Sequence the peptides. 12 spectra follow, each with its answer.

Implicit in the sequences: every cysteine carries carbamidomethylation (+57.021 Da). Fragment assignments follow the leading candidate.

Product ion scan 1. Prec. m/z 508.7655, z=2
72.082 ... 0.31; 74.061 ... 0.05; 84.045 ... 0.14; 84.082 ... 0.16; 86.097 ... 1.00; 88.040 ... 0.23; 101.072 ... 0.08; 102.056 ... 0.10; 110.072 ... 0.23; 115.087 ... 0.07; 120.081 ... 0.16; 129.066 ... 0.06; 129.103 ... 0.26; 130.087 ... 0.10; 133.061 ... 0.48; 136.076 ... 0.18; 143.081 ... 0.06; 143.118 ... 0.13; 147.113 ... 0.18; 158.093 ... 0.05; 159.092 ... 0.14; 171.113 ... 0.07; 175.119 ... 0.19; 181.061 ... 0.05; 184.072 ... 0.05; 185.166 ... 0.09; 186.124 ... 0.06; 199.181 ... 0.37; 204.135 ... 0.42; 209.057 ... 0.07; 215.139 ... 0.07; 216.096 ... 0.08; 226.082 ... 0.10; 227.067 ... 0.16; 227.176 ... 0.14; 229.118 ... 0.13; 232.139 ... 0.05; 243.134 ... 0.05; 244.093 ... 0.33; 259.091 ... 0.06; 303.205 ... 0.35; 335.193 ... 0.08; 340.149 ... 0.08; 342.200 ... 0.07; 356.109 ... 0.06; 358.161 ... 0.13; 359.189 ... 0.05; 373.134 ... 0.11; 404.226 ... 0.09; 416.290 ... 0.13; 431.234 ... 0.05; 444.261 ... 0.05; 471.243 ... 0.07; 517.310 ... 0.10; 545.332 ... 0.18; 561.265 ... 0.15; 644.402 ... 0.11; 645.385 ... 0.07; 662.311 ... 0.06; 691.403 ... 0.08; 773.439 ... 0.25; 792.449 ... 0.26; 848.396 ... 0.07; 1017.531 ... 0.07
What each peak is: {"147.113": "y1", "204.135": "y2", "303.205": "y3", "416.290": "y4", "545.332": "y5", "644.402": "y6", "773.439": "y7", "244.093": "b2", "373.134": "b3", "129.103": "y1-18", "130.087": "y1-17", "186.124": "y2-18", "226.082": "b2-18", "227.067": "b2-17", "356.109": "b3-17", "88.040": "a1", "216.096": "a2", "215.139": "int(EI-28)", "229.118": "int(EV)", "243.134": "int(EI)", "340.149": "int(EVE-18)", "358.161": "int(EVE)", "72.082": "imm. V", "84.045": "imm. E-18", "84.082": "imm. K-17", "86.097": "imm. L/I", "101.072": "imm. Q", "102.056": "imm. E"}
Assignment: DQEVEIVGK
How sure: 99%
Other contenders: none found

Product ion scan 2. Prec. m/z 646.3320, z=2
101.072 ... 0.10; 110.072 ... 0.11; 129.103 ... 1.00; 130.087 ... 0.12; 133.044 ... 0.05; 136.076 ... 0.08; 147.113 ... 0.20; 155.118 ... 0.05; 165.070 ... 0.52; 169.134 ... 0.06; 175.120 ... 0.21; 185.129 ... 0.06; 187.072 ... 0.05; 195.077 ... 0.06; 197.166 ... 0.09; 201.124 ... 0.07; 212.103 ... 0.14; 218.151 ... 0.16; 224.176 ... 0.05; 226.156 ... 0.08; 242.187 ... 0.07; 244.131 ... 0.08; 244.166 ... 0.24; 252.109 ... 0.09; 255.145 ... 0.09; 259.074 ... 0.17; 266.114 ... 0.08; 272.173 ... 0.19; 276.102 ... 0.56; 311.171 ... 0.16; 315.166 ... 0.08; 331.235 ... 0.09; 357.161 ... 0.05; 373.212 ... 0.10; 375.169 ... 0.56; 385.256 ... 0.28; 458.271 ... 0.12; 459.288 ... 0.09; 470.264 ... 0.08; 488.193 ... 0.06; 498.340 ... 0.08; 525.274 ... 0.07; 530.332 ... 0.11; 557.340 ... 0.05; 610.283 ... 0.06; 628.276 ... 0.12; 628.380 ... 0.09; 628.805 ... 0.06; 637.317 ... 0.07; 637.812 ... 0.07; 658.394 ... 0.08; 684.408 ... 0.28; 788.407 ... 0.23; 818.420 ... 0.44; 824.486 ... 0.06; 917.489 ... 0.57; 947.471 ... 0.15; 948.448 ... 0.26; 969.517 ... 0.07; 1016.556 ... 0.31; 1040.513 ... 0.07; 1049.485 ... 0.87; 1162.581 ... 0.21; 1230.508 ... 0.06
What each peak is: {"147.113": "y1", "218.151": "y2", "331.235": "y3", "530.332": "y5", "658.394": "y6", "818.420": "y7", "917.489": "y8", "1016.556": "y9", "276.102": "b2", "375.169": "b3", "129.103": "y1-18", "130.087": "y1-17", "201.124": "y2-17", "212.103": "b2-64", "259.074": "b2-17", "311.171": "b3-64", "357.161": "b3-18", "637.812": "precursor-17^2", "488.193": "int(CQAQ)", "101.072": "imm. Q", "133.044": "imm. C(cam)"}
Assignment: M[Oxidation]QVVCQAQLAK
How sure: 99%
Other contenders: none found

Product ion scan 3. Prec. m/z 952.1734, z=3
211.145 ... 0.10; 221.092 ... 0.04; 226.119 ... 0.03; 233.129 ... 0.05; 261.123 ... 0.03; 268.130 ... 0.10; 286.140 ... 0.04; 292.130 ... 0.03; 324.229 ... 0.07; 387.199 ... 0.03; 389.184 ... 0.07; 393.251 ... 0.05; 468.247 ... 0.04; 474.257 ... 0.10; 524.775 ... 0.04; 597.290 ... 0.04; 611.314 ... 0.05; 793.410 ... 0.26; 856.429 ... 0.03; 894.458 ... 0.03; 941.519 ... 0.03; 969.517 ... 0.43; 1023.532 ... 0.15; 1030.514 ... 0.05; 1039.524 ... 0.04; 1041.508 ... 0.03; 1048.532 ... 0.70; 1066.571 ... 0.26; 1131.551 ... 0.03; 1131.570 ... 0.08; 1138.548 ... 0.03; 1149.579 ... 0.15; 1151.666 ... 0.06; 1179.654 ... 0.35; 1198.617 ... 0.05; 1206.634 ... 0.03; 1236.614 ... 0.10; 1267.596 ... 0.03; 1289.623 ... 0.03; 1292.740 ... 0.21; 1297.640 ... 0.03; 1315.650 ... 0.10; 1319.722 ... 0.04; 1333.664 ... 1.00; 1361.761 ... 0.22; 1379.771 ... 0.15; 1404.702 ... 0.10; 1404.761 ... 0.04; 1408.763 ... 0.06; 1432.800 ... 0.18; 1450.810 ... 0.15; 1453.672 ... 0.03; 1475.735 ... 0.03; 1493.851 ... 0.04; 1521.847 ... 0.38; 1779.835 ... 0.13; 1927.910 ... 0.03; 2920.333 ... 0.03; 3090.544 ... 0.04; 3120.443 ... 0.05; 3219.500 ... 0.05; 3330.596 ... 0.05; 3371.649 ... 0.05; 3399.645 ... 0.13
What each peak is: {"468.247": "y4", "597.290": "y5", "793.410": "y7", "894.458": "y8", "1048.532": "y10", "524.775": "y10^2", "1149.579": "y11", "1236.614": "y12", "1333.664": "y13", "1404.702": "y14", "1475.735": "y15", "856.429": "b8", "969.517": "b9", "1066.571": "b10", "1179.654": "b11", "1292.740": "b12", "1379.771": "b13", "1450.810": "b14", "1521.847": "b15", "1030.514": "y10-18", "1131.570": "y11-18", "1315.650": "y13-18", "1361.761": "b13-18", "1432.800": "b14-18", "941.519": "a9", "1151.666": "a11", "1493.851": "a15", "211.145": "int(LP)", "268.130": "int(PST-18)", "286.140": "int(PST)", "324.229": "int(LPI)"}
Assignment: KLGHSEFGLPILSAAPSTPGTPVESSFK
How sure: 99%
Other contenders: none found

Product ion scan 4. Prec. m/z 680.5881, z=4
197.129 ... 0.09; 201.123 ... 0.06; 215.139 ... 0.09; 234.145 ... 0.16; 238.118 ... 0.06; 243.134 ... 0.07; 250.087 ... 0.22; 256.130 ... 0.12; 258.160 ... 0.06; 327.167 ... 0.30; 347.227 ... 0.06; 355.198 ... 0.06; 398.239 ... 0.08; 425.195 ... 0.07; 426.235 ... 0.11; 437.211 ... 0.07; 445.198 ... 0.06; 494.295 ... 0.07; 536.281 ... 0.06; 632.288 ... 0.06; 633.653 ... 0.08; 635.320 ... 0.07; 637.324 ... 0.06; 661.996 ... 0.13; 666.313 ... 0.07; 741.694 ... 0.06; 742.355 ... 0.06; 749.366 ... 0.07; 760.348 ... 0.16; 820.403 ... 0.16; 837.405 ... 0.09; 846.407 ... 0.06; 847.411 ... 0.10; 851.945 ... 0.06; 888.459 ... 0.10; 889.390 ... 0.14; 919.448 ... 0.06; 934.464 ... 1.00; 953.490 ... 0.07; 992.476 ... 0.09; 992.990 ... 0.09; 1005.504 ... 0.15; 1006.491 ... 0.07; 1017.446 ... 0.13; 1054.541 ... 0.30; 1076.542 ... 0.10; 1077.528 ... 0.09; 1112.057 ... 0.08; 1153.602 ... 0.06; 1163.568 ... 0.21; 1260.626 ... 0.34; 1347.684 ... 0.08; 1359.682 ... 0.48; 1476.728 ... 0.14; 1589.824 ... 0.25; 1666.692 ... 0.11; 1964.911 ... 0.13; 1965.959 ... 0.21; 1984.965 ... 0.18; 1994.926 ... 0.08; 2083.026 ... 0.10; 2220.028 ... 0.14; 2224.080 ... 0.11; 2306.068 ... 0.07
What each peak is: {"234.145": "y2", "347.227": "y3", "494.295": "y4", "953.490": "y9", "1054.541": "y10", "1153.602": "y11", "1347.684": "y13", "1476.728": "y14", "1589.824": "y15", "851.945": "y16^2", "632.288": "b6", "760.348": "b7", "889.390": "b8", "445.198": "b8^2", "1017.446": "b9", "637.324": "y12-17^2", "437.211": "int(IEGH)"}
Assignment: TGSKEEQEQIIEGHVTSGSDIFISK
How sure: 99%
Other contenders: none found

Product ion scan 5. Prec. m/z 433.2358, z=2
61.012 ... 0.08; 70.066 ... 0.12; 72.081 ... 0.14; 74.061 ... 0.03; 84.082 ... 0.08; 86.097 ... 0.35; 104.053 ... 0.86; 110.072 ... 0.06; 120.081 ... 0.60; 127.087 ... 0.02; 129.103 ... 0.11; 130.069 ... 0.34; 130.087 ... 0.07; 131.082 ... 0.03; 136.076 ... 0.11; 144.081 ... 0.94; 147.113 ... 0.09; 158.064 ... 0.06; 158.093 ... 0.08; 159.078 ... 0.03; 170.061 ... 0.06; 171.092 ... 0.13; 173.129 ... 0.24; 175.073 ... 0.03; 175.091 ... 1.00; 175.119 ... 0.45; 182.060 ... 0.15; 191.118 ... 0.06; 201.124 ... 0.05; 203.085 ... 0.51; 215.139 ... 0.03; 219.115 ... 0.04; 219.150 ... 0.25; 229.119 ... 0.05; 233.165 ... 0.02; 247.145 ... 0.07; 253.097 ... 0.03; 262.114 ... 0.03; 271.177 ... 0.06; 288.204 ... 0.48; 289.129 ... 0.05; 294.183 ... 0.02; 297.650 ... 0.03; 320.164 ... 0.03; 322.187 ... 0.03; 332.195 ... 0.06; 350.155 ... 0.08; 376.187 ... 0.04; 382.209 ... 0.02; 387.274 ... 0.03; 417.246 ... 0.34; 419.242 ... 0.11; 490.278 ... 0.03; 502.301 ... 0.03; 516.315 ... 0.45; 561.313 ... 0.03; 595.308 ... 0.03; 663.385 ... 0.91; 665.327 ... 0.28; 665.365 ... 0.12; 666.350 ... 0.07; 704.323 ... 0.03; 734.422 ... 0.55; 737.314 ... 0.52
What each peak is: {"175.119": "y1", "288.204": "y2", "417.246": "y3", "516.315": "y4", "663.385": "y5", "332.195": "y5^2", "734.422": "y6", "203.085": "b2", "350.155": "b3", "158.093": "y1-17", "271.177": "y2-17", "175.091": "a2", "191.118": "int(AF-28)", "201.124": "int(VE-28)", "219.115": "int(AF)", "219.150": "int(FV-28)", "229.119": "int(VE)", "247.145": "int(FV)", "376.187": "int(FVE)", "72.081": "imm. V", "86.097": "imm. L/I", "104.053": "imm. M", "120.081": "imm. F"}
Assignment: MAFVELR
How sure: 99%
Other contenders: none found

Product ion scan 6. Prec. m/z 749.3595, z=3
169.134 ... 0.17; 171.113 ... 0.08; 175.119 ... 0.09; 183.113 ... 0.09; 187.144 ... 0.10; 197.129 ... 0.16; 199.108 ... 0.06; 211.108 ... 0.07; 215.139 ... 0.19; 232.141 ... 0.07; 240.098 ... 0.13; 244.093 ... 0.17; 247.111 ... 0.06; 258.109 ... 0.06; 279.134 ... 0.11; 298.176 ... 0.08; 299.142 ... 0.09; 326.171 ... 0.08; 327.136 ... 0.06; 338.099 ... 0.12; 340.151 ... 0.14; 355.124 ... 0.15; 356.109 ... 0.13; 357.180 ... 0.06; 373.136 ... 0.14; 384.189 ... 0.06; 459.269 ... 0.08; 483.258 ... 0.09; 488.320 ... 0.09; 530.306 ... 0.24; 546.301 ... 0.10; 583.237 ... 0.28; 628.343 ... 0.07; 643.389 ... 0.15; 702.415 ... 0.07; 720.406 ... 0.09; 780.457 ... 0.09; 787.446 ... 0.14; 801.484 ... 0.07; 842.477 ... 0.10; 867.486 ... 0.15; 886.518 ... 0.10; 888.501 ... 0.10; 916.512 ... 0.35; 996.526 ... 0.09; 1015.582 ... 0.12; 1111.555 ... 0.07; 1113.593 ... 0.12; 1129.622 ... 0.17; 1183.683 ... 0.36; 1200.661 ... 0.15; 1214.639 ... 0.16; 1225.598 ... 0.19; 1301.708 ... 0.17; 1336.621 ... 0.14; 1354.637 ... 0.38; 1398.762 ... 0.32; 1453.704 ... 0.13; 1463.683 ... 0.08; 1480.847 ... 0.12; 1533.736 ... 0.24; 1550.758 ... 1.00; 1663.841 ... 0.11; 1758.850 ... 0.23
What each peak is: {"175.119": "y1", "232.141": "y2", "459.269": "y4", "530.306": "y5", "643.389": "y6", "780.457": "y7", "867.486": "y8", "996.526": "y9", "1111.555": "y10", "1225.598": "y11", "1354.637": "y12", "1453.704": "y13", "1550.758": "y14", "1663.841": "y15", "211.108": "b2", "340.151": "b3", "583.237": "b5", "1336.621": "y12-18", "1533.736": "y14-17", "183.113": "a2", "169.134": "int(PV-28)", "171.113": "int(IG)", "197.129": "int(PV)", "240.098": "int(EQ-18)", "244.093": "int(QD)", "258.109": "int(EQ)", "326.171": "int(DLP)", "355.124": "int(EQD-18)", "357.180": "int(VEQ)", "373.136": "int(EQD)"}
Assignment: [Gln->pyro-Glu]-QVEQDLPVENDESHIANIGR
How sure: 99%
Other contenders: none found

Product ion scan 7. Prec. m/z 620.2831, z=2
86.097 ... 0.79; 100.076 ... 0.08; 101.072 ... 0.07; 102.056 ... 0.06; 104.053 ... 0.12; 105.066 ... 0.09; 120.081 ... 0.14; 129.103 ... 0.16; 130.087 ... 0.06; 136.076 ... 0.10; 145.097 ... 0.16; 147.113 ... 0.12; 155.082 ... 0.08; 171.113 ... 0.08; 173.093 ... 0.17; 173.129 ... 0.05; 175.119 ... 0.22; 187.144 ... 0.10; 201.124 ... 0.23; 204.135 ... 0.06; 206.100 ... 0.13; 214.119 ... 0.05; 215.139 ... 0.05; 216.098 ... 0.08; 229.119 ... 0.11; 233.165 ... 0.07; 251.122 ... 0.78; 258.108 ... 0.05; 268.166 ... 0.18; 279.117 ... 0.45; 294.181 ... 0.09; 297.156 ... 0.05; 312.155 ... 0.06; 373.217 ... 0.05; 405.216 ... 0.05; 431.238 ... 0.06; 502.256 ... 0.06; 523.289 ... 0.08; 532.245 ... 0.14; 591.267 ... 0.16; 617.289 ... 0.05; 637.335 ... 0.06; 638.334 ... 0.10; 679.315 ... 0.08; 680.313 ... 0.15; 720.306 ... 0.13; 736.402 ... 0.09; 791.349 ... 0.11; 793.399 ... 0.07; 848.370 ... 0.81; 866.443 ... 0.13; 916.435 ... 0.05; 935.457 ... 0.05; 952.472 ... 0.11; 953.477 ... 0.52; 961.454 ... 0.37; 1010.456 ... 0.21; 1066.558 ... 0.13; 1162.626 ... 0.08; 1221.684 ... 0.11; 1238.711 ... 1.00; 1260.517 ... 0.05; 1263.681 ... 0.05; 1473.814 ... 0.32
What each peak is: {"175.119": "y1", "431.238": "y4", "591.267": "y5", "720.306": "y6", "791.349": "y7", "848.370": "y8", "961.454": "y9", "279.117": "b2", "251.122": "a2", "258.108": "int(GAE)", "86.097": "imm. L/I", "101.072": "imm. Q", "102.056": "imm. E", "104.053": "imm. M", "120.081": "imm. F"}
Assignment: MFIGAECAGQR
How sure: 99%
Other contenders: none found

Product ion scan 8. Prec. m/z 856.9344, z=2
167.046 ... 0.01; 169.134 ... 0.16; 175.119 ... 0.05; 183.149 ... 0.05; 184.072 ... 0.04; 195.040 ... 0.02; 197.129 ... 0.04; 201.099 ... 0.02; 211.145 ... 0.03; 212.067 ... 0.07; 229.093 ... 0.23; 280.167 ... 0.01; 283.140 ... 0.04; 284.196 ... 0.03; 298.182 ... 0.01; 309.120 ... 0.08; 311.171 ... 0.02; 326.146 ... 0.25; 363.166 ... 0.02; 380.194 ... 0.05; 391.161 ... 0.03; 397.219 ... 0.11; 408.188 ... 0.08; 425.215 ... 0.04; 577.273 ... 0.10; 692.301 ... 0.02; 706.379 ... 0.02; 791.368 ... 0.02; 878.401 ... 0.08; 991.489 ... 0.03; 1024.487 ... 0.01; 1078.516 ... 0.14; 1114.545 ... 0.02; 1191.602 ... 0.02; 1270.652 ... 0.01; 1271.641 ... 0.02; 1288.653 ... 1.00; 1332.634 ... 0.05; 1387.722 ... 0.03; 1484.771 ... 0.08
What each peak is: {"175.119": "y1", "577.273": "y4", "692.301": "y5", "791.368": "y6", "878.401": "y7", "991.489": "y8", "1078.516": "y9", "1191.602": "y10", "1288.653": "y11", "1387.722": "y12", "1484.771": "y13", "229.093": "b2", "326.146": "b3", "425.215": "b4", "1270.652": "y11-18", "212.067": "b2-17", "309.120": "b3-17", "408.188": "b4-17", "201.099": "a2", "397.219": "a4", "169.134": "int(PV-28)", "183.149": "int(PI-28)", "197.129": "int(PV)", "211.145": "int(PI)", "311.171": "int(NPV)"}
Assignment: NNPVPISISVDTWDR
How sure: 99%
Other contenders: none found

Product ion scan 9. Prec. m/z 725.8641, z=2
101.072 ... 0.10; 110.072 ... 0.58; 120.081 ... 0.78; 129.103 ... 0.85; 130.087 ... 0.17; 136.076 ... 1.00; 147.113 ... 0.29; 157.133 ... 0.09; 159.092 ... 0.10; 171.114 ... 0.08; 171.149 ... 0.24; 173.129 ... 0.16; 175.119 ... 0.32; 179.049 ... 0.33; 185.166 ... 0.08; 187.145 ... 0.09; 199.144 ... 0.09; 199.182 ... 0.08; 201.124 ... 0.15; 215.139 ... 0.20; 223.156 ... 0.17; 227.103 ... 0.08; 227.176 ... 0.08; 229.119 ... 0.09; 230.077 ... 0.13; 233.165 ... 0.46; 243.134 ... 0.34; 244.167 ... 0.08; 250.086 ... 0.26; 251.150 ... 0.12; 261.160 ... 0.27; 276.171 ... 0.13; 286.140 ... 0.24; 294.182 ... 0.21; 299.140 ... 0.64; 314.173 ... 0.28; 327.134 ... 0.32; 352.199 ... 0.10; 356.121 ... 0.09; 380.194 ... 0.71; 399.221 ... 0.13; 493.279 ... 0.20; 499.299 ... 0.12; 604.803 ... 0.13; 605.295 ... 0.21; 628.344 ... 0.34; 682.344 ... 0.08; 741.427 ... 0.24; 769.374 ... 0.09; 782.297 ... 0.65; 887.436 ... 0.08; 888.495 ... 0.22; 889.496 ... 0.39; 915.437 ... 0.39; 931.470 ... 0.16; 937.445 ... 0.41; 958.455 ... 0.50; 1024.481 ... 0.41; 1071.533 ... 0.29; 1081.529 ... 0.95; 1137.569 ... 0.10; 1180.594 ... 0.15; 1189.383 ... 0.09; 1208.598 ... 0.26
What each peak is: {"175.119": "y1", "937.445": "y7", "1024.481": "y8", "1137.569": "y9", "1208.598": "y10", "604.803": "y10^2", "243.134": "b2", "314.173": "b3", "215.139": "a2", "136.076": "imm. Y"}
Assignment: IEAISPEYMLER
How sure: 90%
Other contenders: none found

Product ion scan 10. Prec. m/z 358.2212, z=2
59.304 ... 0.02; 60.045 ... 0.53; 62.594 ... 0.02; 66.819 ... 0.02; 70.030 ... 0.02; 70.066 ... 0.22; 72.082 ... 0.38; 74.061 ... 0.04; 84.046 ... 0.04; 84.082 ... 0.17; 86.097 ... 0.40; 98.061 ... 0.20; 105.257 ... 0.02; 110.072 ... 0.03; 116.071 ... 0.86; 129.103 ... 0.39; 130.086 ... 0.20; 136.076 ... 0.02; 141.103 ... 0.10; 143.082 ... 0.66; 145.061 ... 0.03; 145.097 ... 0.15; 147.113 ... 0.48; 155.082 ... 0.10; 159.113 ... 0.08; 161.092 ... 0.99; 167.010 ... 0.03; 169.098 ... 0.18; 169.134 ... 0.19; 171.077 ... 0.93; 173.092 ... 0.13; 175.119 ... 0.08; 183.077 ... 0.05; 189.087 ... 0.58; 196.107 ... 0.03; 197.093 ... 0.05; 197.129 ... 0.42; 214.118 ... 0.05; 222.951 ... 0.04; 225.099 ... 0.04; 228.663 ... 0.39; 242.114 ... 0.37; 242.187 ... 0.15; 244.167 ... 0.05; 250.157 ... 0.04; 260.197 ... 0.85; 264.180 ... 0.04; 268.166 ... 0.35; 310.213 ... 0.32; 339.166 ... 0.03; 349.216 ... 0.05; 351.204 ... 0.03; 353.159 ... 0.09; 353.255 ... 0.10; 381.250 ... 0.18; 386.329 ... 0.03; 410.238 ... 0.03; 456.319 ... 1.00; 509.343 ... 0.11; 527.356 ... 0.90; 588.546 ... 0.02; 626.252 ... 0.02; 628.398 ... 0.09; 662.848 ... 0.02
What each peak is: {"147.113": "y1", "260.197": "y2", "456.319": "y4", "228.663": "y4^2", "527.356": "y5", "264.180": "y5^2", "628.398": "y6", "189.087": "b2", "129.103": "y1-18", "130.086": "y1-17", "242.187": "y2-18", "171.077": "b2-18", "242.114": "b3-18", "339.166": "b4-18", "60.045": "a1", "161.092": "a2", "349.216": "precursor-18^2", "141.103": "int(AP-28)", "145.097": "int(TA-28)", "155.082": "int(TA-18)", "169.098": "int(AP)", "169.134": "int(PV-28)", "173.092": "int(TA)", "197.129": "int(PV)", "268.166": "int(APV)", "310.213": "int(PVL)", "381.250": "int(APVL)", "70.066": "imm. P", "72.082": "imm. V", "74.061": "imm. T", "84.082": "imm. K-17", "86.097": "imm. L/I"}
Assignment: STAPVLK
How sure: 98%
Other contenders: none found

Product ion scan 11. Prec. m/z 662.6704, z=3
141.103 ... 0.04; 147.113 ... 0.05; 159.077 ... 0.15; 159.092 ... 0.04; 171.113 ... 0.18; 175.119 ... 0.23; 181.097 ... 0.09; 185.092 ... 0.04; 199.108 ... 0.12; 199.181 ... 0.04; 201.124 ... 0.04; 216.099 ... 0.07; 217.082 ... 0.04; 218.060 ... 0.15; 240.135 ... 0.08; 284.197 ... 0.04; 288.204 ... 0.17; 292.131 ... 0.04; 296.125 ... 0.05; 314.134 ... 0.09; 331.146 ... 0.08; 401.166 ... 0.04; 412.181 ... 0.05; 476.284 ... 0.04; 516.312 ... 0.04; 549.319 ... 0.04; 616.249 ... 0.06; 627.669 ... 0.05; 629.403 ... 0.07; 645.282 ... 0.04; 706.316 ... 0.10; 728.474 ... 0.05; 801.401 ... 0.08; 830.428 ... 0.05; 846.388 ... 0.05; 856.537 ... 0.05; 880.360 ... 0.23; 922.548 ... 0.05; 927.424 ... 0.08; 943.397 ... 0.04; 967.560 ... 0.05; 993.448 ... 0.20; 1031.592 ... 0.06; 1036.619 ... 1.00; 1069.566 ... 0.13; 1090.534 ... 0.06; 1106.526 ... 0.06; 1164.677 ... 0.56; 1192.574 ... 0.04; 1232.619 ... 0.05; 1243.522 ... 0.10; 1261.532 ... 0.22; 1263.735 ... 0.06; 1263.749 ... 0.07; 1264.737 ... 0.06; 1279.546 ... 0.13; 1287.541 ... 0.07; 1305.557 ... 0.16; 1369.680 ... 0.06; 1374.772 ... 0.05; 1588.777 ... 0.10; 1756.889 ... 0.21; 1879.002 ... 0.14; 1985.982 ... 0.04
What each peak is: {"175.119": "y1", "476.284": "y4", "1069.566": "y9", "1232.619": "y10", "830.428": "y14^2", "1756.889": "y15", "159.077": "b2"}
Assignment: TGAPAQDLYHDDIISITR
How sure: 90%
Other contenders: none found

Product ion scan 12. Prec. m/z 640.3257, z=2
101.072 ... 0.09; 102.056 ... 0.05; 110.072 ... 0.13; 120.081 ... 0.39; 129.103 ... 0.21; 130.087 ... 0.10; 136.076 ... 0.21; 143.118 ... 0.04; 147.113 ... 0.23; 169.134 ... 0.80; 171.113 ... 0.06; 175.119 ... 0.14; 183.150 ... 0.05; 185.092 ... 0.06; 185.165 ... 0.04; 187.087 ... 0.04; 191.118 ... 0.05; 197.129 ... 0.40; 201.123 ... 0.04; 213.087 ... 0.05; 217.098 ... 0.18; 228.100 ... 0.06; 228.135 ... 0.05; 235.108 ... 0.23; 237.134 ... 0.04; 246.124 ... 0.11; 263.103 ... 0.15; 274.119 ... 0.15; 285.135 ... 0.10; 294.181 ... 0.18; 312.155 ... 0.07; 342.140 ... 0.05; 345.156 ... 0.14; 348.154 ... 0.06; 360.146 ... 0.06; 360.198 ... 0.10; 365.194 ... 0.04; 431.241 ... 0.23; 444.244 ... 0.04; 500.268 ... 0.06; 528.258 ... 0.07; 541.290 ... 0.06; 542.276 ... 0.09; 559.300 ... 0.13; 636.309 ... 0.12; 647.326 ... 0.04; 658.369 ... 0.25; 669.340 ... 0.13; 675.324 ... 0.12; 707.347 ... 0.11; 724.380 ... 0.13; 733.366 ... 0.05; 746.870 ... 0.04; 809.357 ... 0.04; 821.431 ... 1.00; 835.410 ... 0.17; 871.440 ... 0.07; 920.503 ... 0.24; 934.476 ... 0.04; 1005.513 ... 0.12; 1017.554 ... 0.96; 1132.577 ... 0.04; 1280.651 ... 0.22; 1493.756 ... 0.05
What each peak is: {"147.113": "y1", "294.181": "y2", "431.241": "y3", "559.300": "y4", "658.369": "y5", "821.431": "y6", "920.503": "y7", "1017.554": "y8", "1132.577": "y9", "263.103": "b2", "129.103": "y1-18", "130.087": "y1-17", "541.290": "y4-18", "542.276": "y4-17", "235.108": "a2", "169.134": "int(PV-28)", "185.092": "int(DP-28)", "197.129": "int(PV)", "213.087": "int(DP)", "228.135": "int(VQ)", "285.135": "int(HF)", "312.155": "int(DPV)", "365.194": "int(VQH)", "528.258": "int(YVQH)", "724.380": "int(PVYVQH)", "101.072": "imm. Q", "110.072": "imm. H", "120.081": "imm. F", "136.076": "imm. Y"}
Assignment: FDPVYVQHFK
How sure: 99%
Other contenders: none found

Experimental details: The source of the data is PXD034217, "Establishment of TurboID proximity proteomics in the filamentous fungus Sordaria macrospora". organism=Sordaria macrospora. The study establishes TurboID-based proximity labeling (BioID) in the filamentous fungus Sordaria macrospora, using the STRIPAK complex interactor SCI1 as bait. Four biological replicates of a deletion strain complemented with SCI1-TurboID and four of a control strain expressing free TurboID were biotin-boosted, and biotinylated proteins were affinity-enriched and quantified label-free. Peptides were produced with trypsin as the protease. MS instrument: Q Exactive HF. Multiply charged fragments may be listed at their singly charged m/z, since the data were charge-deconvoluted.